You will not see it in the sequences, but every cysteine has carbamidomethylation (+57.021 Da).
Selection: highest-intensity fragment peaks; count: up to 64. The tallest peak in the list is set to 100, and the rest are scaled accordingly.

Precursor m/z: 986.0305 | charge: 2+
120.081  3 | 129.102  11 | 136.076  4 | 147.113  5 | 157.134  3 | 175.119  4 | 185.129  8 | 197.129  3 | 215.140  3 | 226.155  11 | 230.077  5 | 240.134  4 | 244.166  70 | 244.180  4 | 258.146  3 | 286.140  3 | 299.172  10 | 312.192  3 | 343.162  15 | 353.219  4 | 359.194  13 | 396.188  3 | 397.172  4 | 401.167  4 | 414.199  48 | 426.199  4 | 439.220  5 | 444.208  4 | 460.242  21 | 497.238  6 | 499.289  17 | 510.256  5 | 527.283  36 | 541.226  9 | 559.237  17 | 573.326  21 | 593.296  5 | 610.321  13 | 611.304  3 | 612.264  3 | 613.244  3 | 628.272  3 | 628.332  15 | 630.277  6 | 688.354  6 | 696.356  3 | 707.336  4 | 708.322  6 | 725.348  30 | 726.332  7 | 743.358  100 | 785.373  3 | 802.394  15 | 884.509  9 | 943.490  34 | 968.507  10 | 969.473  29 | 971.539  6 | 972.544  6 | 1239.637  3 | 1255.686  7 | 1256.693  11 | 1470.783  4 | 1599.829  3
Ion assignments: none
Rank 1: unassigned
Precursor neutral mass: 1970.046 Da

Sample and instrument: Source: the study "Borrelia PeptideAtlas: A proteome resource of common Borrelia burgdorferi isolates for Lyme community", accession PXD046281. Organism(s): Borreliella burgdorferi. Sample conditions: run type: fraction series; strain: B31-5A4; extract: total proteome, high pH reversed-phase fractionation; fraction: fraction 1.